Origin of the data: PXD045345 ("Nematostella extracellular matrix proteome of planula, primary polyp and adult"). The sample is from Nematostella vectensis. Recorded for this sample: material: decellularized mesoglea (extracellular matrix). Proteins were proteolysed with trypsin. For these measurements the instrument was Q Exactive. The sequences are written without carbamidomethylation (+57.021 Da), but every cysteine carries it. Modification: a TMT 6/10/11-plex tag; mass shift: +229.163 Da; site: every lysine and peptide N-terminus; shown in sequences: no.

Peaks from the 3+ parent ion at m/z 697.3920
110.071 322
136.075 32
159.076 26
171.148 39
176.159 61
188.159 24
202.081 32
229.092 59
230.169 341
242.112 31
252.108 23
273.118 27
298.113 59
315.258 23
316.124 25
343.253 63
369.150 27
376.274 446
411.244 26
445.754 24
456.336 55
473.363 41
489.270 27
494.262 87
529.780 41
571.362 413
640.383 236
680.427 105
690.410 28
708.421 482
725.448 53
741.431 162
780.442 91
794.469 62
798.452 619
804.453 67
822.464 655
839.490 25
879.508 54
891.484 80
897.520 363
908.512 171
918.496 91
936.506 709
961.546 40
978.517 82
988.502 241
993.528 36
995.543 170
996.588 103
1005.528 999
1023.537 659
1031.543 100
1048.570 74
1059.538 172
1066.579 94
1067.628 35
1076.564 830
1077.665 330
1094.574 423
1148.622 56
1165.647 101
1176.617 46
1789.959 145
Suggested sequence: LLDHNNSAVVGTTYK
Confidence: almost certain, 99%
Calculated mass: 2089.1573 Da; Mass error: -1.5 ppm; Share of listed intensity explained: 82%; Cleavages seen: 13 of 14; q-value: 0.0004; Source protein: Caprin-1 dimerization domain-containing protein (NEMVEDRAFT_v1g245801, A7SK30); Location: 199-213
Fragment assignments: 376.274 is y1, 640.383 is y3, 741.431 is y4, 798.452 is y5, 897.520 is y6, 996.588 is y7, 1067.628 is y8, 343.253 is b1, 456.336 is b2, 571.362 is b3, 708.421 is b4, 822.464 is b5, 936.506 is b6, 1023.537 is b7, 1094.574 is b8, 780.442 is y5-H2O, 879.508 is y6-H2O, 690.410 is b4-H2O, 804.453 is b5-H2O, 918.496 is b6-H2O, 1005.528 is b7-H2O, 1076.564 is b8-H2O, 1176.617 is b9-NH3, 315.258 is a1, 680.427 is a4, 794.469 is a5, 908.512 is a6, 995.543 is a7, 1066.579 is a8, 159.076 is SA internal, 202.081 is NS internal, 229.092 is NN internal, 252.108 is HN internal, 273.118 is NSA internal, 298.113 is NNS-H2O internal, 316.124 is NNS internal, 110.071 is Imm-H, 136.075 is Imm-Y, 230.169 is cleaved tag